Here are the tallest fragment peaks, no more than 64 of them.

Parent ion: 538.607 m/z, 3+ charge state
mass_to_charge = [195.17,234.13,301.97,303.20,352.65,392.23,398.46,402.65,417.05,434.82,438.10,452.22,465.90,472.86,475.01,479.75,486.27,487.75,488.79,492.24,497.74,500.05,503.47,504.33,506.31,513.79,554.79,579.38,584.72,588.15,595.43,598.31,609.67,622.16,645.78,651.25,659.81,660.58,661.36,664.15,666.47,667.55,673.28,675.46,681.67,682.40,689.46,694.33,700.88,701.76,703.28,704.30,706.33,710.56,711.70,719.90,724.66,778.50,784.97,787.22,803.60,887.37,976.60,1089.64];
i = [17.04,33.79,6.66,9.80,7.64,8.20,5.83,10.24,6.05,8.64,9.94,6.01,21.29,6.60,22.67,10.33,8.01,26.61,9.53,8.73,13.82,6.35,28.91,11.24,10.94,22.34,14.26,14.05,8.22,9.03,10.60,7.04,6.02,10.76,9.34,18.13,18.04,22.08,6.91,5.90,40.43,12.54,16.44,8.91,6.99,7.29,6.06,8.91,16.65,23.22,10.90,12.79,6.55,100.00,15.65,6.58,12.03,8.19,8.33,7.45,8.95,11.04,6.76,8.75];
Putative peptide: GHTETITAHYTLNR
Conf.: firm, 99%
Modified residues: none | Backbone bonds with an ion: 7 of 13 | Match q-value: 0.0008 | Peptide ends: one end was not made by the enzyme
Peak identities: 195.17 (b2), 438.10 (y7++), 465.90 (b9-H2O++), 475.01 (b9++), 486.27 (y4-NH3), 503.47 (y4), 504.33 (y4 isotope), 595.43 (y10++), 659.81 (y11++), 666.47 (y5), 667.55 (y5 isotope), 710.56 (y12++), 803.60 (y6)

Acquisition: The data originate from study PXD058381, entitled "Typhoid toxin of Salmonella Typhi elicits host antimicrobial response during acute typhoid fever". Biological source: Homo sapiens. Conditions of this sample: material: blood plasma, immunodepleted of 14 abundant proteins. Proteolysis: trypsin. The measurements used LTQ Orbitrap Elite as the mass spectrometer and CID for fragmentation. Fragment masses are of low resolution, good to about 0.5 m/z.